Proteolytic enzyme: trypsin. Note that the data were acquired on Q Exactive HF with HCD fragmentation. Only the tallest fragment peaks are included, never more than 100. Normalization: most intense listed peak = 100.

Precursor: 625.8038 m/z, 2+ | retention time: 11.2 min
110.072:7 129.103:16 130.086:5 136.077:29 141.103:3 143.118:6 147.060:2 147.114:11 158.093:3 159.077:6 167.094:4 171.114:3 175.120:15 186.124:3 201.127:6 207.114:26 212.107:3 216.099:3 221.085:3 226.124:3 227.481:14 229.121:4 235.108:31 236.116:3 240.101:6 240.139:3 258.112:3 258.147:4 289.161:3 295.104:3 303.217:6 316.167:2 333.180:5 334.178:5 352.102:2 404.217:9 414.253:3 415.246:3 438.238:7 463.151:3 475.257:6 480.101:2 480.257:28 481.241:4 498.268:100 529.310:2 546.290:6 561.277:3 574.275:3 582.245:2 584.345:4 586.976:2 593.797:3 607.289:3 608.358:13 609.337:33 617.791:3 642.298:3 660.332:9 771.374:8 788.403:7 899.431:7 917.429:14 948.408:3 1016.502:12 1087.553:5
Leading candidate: YAVEQNAAAE(cam)K (highly likely, 90%)
Formula: C53H83N15O20 | Precursor mass error: -0.7 ppm | Explained intensity: 38% | Bond coverage: 10 of 10 | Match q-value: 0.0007 | Precursor neutral mass: 1249.593 Da | Residues the ladder does not order: none
Annotated peaks: 235.108 (b2) | 136.077 (imm. Y) | 207.114 (a2) | 129.103 (y1-H2O) | 917.429 (y8) | 1016.502 (y9) | 147.114 (y1) | 404.217 (y3) | 660.332 (y6) | 771.374 (y7-NH3) | 899.431 (y8-H2O) | 788.403 (y7) | 546.290 (y5) | 475.257 (y4) | 1087.553 (y10) | 333.180 (y2) | 130.086 (y1-NH3) | 334.178 (b3) | 316.167 (b3-H2O)